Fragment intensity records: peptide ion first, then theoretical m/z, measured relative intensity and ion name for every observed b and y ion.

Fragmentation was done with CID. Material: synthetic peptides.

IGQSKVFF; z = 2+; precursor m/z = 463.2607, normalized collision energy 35
166.086: 47 "y1"
171.113: 15 "b2"
299.171: 17 "b3"
313.155: 44 "y2"
314.179: 9 "y5^2"
378.208: 68 "y6^2"
380.721: 13 "b7^2"
386.203: 6 "b4"
406.719: 3 "y7^2"
412.223: 5 "y3"
514.298: 11 "b5"
540.318: 13 "y4"
613.367: 47 "b6"
627.350: 60 "y5"
755.409: 29 "y6"
760.435: 100 "b7"
812.430: 48 "y7"

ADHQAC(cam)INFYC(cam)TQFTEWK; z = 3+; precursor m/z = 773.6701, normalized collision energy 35
262.117: 2 "b5^2"
282.145: 3 "y4^2"
324.130: 5 "b3"
333.192: 60 "y2"
342.132: 3 "b6^2"
355.679: 6 "y5^2"
398.674: 5 "b7^2"
419.708: 3 "y6^2"
452.189: 8 "b4"
455.695: 8 "b8^2"
462.235: 32 "y3"
470.232: 20 "y7^2"
523.226: 15 "b5"
529.230: 74 "b9^2"
550.247: 37 "y8^2"
563.282: 86 "y4"
610.761: 71 "b10^2"
631.779: 48 "y9^2"
683.257: 66 "b6"
690.777: 48 "b11^2"
705.313: 63 "y10^2"
710.351: 80 "y5"
741.300: 48 "b12^2"
762.335: 63 "y11^2"
796.341: 31 "b7"
805.330: 37 "b13^2"
818.877: 6 "y12^2"
838.409: 34 "y6"
878.864: 60 "b14^2"
898.892: 11 "y13^2"
910.384: 40 "b8"
929.388: 69 "b15^2"
934.411: 6 "y14^2"
939.457: 88 "y7"
993.909: 95 "b16^2"
998.440: 3 "y15^2"
1057.452: 46 "b9"
1086.949: 69 "b17^2"
1099.488: 100 "y8"
1124.483: 2 "y17^2"
1220.515: 20 "b10"
1262.551: 45 "y9"
1380.546: 5 "b11"
1409.620: 11 "y10"
1523.662: 3 "y11"

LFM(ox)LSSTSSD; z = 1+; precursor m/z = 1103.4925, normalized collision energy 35
408.195: 26 "b3"
409.157: 2 "y4"
496.189: 8 "y5"
521.279: 32 "b4"
583.221: 15 "y6"
608.311: 95 "b5"
695.343: 58 "b6"
696.305: 40 "y7"
796.391: 97 "b7"
843.340: 60 "y8"
883.423: 100 "b8"
970.455: 71 "b9"
990.408: 6 "y9"